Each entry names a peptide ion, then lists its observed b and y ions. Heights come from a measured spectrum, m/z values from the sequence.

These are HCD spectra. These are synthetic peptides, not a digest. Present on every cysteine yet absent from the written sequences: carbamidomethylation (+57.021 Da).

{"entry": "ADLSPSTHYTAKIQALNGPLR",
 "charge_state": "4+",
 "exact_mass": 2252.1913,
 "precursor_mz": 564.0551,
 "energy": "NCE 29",
 "mz_array": [175.119, 187.071, 288.203, 300.155, 385.256, 387.187, 442.277, 505.260, 527.967, 556.320, 561.649, 590.660, 623.011, 652.022, 669.404, 689.716, 722.917, 728.059, 740.441, 791.447, 868.500, 885.487, 934.013, 977.529, 981.584],
 "intensity_array": [20, 24, 3, 9, 3, 8, 12, 7, 5, 16, 7, 9, 100, 72, 8, 22, 12, 12, 15, 8, 12, 3, 10, 3, 3],
 "label": ["y1", "b2", "y2", "b3", "y3", "b4", "y4", "b14^3", "y14^3", "y5", "y15^3", "y16^3", "y17^3", "y18^3", "y6", "y19^3", "y13^2", "y20^3", "y7", "y14^2", "y8", "y16^2", "y17^2", "y18^2", "y9"]}

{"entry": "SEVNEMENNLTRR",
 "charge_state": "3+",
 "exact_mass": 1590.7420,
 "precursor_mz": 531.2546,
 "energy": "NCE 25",
 "mz_array": [175.119, 217.082, 316.150, 387.222, 451.744, 517.264, 559.236, 581.785, 638.807, 688.341, 752.862],
 "intensity_array": [1, 29, 4, 1, 3, 11, 1, 12, 56, 100, 4],
 "label": ["y1", "b2", "b3", "y6^2", "y7^2", "y8^2", "b5", "y9^2", "y10^2", "y11^2", "y12^2"]}

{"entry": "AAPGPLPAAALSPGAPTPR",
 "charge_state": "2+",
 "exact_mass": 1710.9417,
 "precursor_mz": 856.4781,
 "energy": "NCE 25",
 "mz_array": [240.134, 272.172, 297.156, 470.272, 507.293, 603.336, 604.345, 675.382, 695.383, 708.404, 736.915, 746.420, 782.416, 785.441, 817.457, 820.960, 895.500, 930.541, 966.537, 1017.573, 1037.574, 1108.611, 1205.664, 1242.684, 1318.748, 1415.801, 1472.822],
 "intensity_array": [1, 1, 1, 1, 4, 2, 1, 1, 3, 2, 1, 1, 3, 100, 1, 2, 2, 1, 2, 1, 2, 1, 16, 1, 1, 1, 1],
 "label": ["b3", "y2", "b4", "y4", "b6", "y13^2", "b7", "b8", "y7", "y15^2", "y16^2", "b9", "y8", "y17^2", "b10", "y18^2", "y9", "b11", "y10", "b12", "y11", "y12", "y13", "b15", "y14", "y15", "y16"]}

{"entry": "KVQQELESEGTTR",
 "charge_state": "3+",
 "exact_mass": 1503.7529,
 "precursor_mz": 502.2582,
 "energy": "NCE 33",
 "mz_array": [175.119, 228.171, 242.648, 276.167, 307.169, 325.659, 356.229, 377.214, 434.236, 484.288, 536.269, 563.278, 575.273, 613.330, 615.304, 639.302, 650.310, 726.414, 779.353, 855.457, 892.437, 942.489],
 "intensity_array": [19, 5, 1, 7, 12, 5, 9, 10, 100, 12, 2, 27, 2, 59, 2, 3, 75, 26, 26, 12, 3, 3],
 "label": ["y1", "b2", "b4^2", "y2", "b5^2", "y6^2", "b3", "y3", "y4", "b4", "b9^2", "y5", "y10^2", "b5", "b11^2", "y11^2", "y6", "b6", "y7", "b7", "y8", "b8"]}

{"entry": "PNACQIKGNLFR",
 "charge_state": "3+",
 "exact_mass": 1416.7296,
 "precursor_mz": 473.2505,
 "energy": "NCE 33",
 "mz_array": [175.119, 212.103, 283.140, 322.187, 367.719, 435.271, 443.171, 488.290, 492.240, 549.314, 568.306, 571.229, 603.824, 606.336, 660.846, 684.313, 734.431, 847.515, 975.573, 1135.604],
 "intensity_array": [23, 21, 12, 8, 12, 7, 9, 5, 2, 11, 25, 12, 32, 100, 63, 4, 63, 25, 14, 9],
 "label": ["y1", "b2", "b3", "y2", "y6^2", "y3", "b4", "y8^2", "b9^2", "y4", "y9^2", "b5", "y10^2", "y5", "y11^2", "b6", "y6", "y7", "y8", "y9"]}

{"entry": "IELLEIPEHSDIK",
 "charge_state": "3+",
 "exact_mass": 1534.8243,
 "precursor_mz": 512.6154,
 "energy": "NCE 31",
 "mz_array": [147.113, 243.134, 260.197, 356.218, 413.209, 462.256, 469.751, 534.272, 590.814, 599.315, 647.356, 711.877, 825.410, 938.494, 1067.537, 1180.621],
 "intensity_array": [18, 100, 31, 49, 19, 5, 6, 7, 14, 9, 16, 8, 95, 15, 20, 5],
 "label": ["y1", "b2", "y2", "b3", "y7^2", "y4", "y8^2", "y9^2", "y10^2", "y5", "y11^2", "y12^2", "y7", "y8", "y9", "y10"]}

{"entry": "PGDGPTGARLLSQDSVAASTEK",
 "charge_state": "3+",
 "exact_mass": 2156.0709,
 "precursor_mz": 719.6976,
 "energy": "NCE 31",
 "mz_array": [147.113, 155.081, 270.108, 276.155, 327.130, 377.203, 405.199, 424.183, 461.741, 464.235, 518.283, 525.230, 535.272, 561.799, 606.309, 625.828, 683.341, 705.378, 726.857, 752.902, 776.392, 788.420, 792.410, 809.390, 811.910, 816.931, 847.429, 867.455, 890.945, 907.437, 915.981, 922.474, 941.469, 944.492, 1002.006, 1030.516, 1122.527],
 "intensity_array": [39, 47, 61, 15, 39, 15, 8, 4, 9, 24, 18, 4, 22, 10, 41, 6, 35, 14, 23, 6, 16, 7, 25, 4, 15, 23, 8, 14, 7, 23, 64, 6, 3, 84, 56, 100, 15],
 "label": ["y1", "b2", "b3", "y2", "b4", "y3", "b9^2", "b5", "b10^2", "y4", "b11^2", "b6", "y5", "b12^2", "y6", "b13^2", "b14^2", "y7", "b15^2", "y14^2", "b16^2", "y15^2", "y8", "b9", "b17^2", "y16^2", "b18^2", "y17^2", "b19^2", "y9", "y18^2", "b10", "b20^2", "y19^2", "y20^2", "y21^2", "y11"]}

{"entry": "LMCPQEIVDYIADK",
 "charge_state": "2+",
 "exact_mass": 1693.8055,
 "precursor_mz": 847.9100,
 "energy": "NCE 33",
 "mz_array": [147.113, 245.132, 262.140, 333.177, 405.162, 446.261, 597.306, 609.324, 630.274, 645.832, 724.351, 725.848, 759.316, 823.420, 872.400, 936.504, 1065.546, 1193.605, 1249.559, 1290.658, 1433.680, 1450.688],
 "intensity_array": [15, 42, 16, 33, 49, 12, 2, 30, 1, 55, 29, 56, 4, 41, 2, 31, 33, 14, 1, 100, 1, 14],
 "label": ["y1", "b2", "y2", "y3", "b3", "y4", "y10^2", "y5", "b5", "y11^2", "y6", "y12^2", "b6", "y7", "b7", "y8", "y9", "y10", "b10", "y11", "b12", "y12"]}

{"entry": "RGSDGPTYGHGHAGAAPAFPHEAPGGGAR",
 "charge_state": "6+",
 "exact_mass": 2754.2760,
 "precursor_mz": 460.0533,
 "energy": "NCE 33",
 "mz_array": [123.582, 152.092, 175.119, 180.603, 246.156, 257.640, 293.159, 301.162, 303.178, 336.159, 360.199, 408.183, 416.189, 417.220, 426.210, 431.862, 450.869, 473.210, 474.548, 474.736, 498.227, 514.273, 543.242, 548.270, 554.257, 585.310, 603.280, 611.771, 632.315, 647.290, 671.311, 675.800, 681.317, 711.319, 714.353, 724.332, 746.837, 830.882, 834.374, 851.412, 891.396, 904.417, 948.465],
 "intensity_array": [3, 17, 35, 14, 31, 13, 3, 3, 38, 7, 67, 11, 48, 100, 17, 11, 55, 52, 46, 16, 26, 24, 5, 6, 10, 17, 7, 26, 5, 11, 16, 30, 5, 48, 17, 4, 40, 15, 3, 3, 5, 8, 6],
 "label": ["y2^2", "y3^2", "y1", "y4^2", "y2", "y6^2", "y7^2", "b3", "y3", "b7^2", "y4", "b12^3", "b4", "y5", "y9^2", "b13^3", "b14^3", "b5", "b15^3", "y10^2", "b16^3", "y6", "b11^2", "y11^2", "b18^3", "y7", "b19^3", "b12^2", "y13^2", "b13^2", "b7", "b14^2", "b21^3", "b15^2", "y8", "b22^3", "b16^2", "b18^2", "b8", "y9", "b9", "b19^2", "y10"]}

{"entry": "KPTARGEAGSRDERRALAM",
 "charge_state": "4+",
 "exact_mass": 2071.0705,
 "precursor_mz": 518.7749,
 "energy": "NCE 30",
 "mz_array": [150.058, 226.155, 359.213, 409.546, 423.734, 444.898, 452.560, 481.248, 556.302, 613.815, 616.315, 648.666, 666.844, 740.405, 846.461],
 "intensity_array": [1, 1, 2, 6, 48, 5, 1, 3, 1, 40, 10, 100, 1, 2, 2],
 "label": ["y1", "b2", "y6^2", "b12^3", "y7^2", "y12^3", "b13^3", "y8^2", "b11^2", "b12^2", "y17^3", "y18^3", "y12^2", "b7", "y7"]}

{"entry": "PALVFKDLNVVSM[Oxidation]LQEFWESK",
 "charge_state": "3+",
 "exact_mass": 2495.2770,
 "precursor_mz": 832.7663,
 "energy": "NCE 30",
 "mz_array": [147.113, 169.097, 234.145, 282.181, 363.187, 381.250, 499.787, 528.318, 549.321, 598.856, 607.282, 650.798, 696.335, 771.440, 825.378, 953.436, 998.567, 1066.520, 1097.635, 1164.601, 1196.704, 1213.556, 1300.588, 1399.656, 1430.771],
 "intensity_array": [41, 91, 59, 99, 35, 52, 30, 35, 42, 13, 11, 15, 50, 30, 63, 71, 57, 73, 77, 16, 25, 23, 100, 32, 15],
 "label": ["y1", "b2", "y2", "b3", "y3", "b4", "b9^2", "b5", "b10^2", "b11^2", "y9^2", "y10^2", "y5", "b7", "y6", "y7", "b9", "y8", "b10", "y19^2", "b11", "y9", "y10", "y11", "b13"]}